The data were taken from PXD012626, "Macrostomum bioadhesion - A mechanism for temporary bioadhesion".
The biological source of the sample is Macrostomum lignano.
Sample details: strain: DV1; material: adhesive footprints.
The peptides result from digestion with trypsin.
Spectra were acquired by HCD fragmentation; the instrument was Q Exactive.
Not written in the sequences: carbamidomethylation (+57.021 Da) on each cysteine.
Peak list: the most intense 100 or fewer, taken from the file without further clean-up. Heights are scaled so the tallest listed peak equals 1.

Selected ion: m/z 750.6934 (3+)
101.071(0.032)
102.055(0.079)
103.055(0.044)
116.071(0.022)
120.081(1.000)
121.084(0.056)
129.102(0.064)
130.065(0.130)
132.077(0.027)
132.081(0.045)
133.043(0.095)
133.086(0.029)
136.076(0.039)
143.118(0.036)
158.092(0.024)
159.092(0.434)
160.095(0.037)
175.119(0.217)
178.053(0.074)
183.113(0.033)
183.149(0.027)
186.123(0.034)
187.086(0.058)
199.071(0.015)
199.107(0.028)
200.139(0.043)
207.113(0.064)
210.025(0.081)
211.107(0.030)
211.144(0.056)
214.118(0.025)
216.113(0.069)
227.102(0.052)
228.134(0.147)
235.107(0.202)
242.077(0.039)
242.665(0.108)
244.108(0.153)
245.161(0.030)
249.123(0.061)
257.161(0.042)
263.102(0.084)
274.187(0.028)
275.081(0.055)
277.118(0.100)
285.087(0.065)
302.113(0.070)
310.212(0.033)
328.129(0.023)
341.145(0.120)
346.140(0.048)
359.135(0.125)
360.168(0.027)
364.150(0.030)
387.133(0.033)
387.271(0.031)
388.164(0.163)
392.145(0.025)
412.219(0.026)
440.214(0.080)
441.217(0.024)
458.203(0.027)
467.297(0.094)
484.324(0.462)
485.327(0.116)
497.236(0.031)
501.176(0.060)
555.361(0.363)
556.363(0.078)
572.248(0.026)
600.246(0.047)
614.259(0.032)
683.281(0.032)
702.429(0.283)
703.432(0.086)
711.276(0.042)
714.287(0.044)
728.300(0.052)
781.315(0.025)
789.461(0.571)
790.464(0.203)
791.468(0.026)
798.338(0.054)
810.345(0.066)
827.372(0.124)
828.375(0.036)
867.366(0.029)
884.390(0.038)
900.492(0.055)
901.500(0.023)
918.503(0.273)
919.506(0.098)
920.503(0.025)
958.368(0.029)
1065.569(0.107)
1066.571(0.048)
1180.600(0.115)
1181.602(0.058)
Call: INCPENVGWDFESFAPLVR - 99%
Modifications: only the fixed ones; Chemical formula: C102H148N26O30S; Calculated mass: 2249.0575 Da; Intensity explained: 87%
Fragment assignments: 102.055 -> E immonium, 120.081 -> F immonium, 121.084 -> F immonium isotope, 133.043 -> C(cam) immonium, 158.092 -> y1-NH3, 159.092 -> W immonium, 160.095 -> W immonium isotope, 175.119 -> y1, 183.149 -> PL-CO internal, 186.123 -> NV-CO internal, 199.107 -> PE-CO internal, 200.139 -> a2, 207.113 -> SF-CO internal, 211.107 -> b2-NH3, 211.144 -> PL internal, 214.118 -> NV internal, 216.113 -> GW-CO internal, 227.102 -> PE internal, 228.134 -> b2, 235.107 -> SF internal, 242.665 -> y4++, 244.108 -> GW internal, 249.123 -> FE-CO internal, 257.161 -> y2-NH3, 263.102 -> DF internal, 274.187 -> y2, 275.081 -> NC internal, 277.118 -> FE internal, 302.113 -> WD internal, 310.212 -> PLV internal, 341.145 -> PEN internal, 346.140 -> FES-H2O internal, 359.135 -> GWD internal, 360.168 -> a3, 364.150 -> FES internal, 387.133 -> CPE internal, 387.271 -> y3, 388.164 -> b3, 392.145 -> DFE internal, 440.214 -> PENV internal, 441.217 -> PENV internal isotope, 458.203 -> VGWD internal, 467.297 -> y4-NH3, 484.324 -> y4, 485.327 -> y4 isotope, 497.236 -> PENVG internal, 501.176 -> NCPE internal, 555.361 -> y5, 556.363 -> y5 isotope, 614.259 -> b5, 702.429 -> y6, 703.432 -> y6 isotope, 711.276 -> b6-NH3, 728.300 -> b6, 789.461 -> y7, 790.464 -> y7 isotope, 791.468 -> y7 2nd isotope, 810.345 -> b7-NH3, 827.372 -> b7, 828.375 -> b7 isotope, 867.366 -> b8-NH3, 884.390 -> b8, 900.492 -> y8-H2O, 901.500 -> y8-H2O isotope, 918.503 -> y8, 919.506 -> y8 isotope, 920.503 -> y8 2nd isotope, 1065.569 -> y9, 1066.571 -> y9 isotope, 1180.600 -> y10, 1181.602 -> y10 isotope